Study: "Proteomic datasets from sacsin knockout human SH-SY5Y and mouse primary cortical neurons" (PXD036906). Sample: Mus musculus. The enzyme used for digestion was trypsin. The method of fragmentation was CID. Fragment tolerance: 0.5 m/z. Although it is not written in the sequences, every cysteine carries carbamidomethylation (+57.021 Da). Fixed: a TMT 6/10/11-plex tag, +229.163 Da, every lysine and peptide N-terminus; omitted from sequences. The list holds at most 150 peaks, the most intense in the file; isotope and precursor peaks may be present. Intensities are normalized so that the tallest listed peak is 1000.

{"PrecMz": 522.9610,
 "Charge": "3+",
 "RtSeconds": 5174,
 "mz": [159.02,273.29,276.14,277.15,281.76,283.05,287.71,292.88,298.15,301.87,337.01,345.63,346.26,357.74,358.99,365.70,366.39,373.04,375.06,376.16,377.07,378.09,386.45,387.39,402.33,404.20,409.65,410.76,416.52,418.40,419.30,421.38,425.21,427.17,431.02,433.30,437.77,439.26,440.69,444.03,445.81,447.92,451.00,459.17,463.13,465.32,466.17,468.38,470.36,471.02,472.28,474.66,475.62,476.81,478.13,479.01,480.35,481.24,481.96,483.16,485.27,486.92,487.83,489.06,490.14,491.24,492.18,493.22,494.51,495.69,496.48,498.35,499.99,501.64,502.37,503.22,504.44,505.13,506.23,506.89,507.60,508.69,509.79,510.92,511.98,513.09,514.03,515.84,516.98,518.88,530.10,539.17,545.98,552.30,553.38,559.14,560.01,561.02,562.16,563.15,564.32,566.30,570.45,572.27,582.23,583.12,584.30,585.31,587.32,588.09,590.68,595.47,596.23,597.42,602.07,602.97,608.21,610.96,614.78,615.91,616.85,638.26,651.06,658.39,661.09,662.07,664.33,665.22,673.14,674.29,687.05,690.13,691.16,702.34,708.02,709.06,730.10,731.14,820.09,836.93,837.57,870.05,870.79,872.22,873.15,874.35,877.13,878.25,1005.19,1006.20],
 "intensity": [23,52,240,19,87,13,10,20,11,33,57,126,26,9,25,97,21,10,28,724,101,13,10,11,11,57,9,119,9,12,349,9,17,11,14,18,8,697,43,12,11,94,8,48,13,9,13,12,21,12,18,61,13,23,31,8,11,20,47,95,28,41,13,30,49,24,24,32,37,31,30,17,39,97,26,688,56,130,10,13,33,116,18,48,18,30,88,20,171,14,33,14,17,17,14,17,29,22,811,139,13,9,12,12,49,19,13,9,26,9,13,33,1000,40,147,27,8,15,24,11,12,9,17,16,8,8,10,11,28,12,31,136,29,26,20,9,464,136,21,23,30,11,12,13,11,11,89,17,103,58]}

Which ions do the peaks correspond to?
281.76 → y2^2
345.63 → y3^2
365.70 → b5^2
376.16 → y1
377.07 → y1 M+1
419.30 → y4^2
439.26 → b6^2
483.16 → y5^2
503.22 → b7^2 or b3
516.98 → parent-H2O^3
562.16 → y2
563.15 → y2 M+1
596.23 → b8^2
602.07 → b4
602.97 → b4 M+1
690.13 → y3
691.16 → y3 M+1
730.10 → b5
731.14 → b5 M+1
877.13 → b6
878.25 → b6 M+1
1005.19 → b7
1006.20 → b7 M+1

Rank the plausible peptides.
GESVQFQWK
Confidence in the match: high, 99%

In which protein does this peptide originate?
Reelin (Reln, Q60841), residues 322 to 330.

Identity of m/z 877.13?
Peak at m/z 877.13, assigned b6: the first 6 residues (GESVQF), charge 1+.

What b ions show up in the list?
b4, b5, b6, b7 and b8.

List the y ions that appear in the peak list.
y1, y2, y3, y4 and y5.